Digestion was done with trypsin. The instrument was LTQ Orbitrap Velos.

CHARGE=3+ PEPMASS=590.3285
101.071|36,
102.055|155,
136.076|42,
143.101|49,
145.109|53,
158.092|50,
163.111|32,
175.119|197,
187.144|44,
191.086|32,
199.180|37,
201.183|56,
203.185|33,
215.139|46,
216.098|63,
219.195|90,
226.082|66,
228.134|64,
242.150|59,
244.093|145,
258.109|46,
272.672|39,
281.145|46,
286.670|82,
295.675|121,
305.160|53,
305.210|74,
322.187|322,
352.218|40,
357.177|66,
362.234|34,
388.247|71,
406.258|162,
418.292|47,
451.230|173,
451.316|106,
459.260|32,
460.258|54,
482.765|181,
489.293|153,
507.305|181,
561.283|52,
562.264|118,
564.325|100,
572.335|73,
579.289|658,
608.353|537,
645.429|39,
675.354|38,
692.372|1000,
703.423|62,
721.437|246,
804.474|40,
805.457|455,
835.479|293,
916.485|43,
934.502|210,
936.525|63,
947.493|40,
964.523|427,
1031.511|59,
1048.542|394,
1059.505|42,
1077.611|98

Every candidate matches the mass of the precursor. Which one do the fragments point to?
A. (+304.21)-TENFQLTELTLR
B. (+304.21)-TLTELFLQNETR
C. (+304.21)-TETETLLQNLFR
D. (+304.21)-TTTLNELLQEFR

Candidate D. A count of matched b and y ions gives 2 for A, 2 for B, 3 for C and 15 for D.

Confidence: near certain
Annotation: [(175.119, "y1"), (322.187, "y2"), (451.230, "y3"), (579.289, "y4"), (692.372, "y5"), (805.457, "y6"), (934.502, "y7"), (1048.542, "y8"), (406.258, "b1"), (507.305, "b2"), (608.353, "b3"), (721.437, "b4"), (835.479, "b5"), (964.523, "b6"), (1077.611, "b7"), (158.092, "y1-NH3"), (305.160, "y2-NH3"), (561.283, "y4-H2O"), (562.264, "y4-NH3"), (281.145, "y4-H2O(2+)"), (916.485, "y7-H2O"), (1031.511, "y8-NH3"), (489.293, "b2-H2O"), (703.423, "b4-H2O"), (947.493, "b6-NH3"), (936.525, "a6"), (187.144, "internal-TL-CO"), (215.139, "internal-TL"), (216.098, "internal-NE-CO"), (226.082, "internal-NE-H2O"), (228.134, "internal-LN"), (242.150, "internal-LQ"), (244.093, "internal-NE"), (258.109, "internal-QE"), (357.177, "internal-LNE"), (101.071, "Imm-Q"), (102.055, "Imm-E"), (305.210, "whole tag")]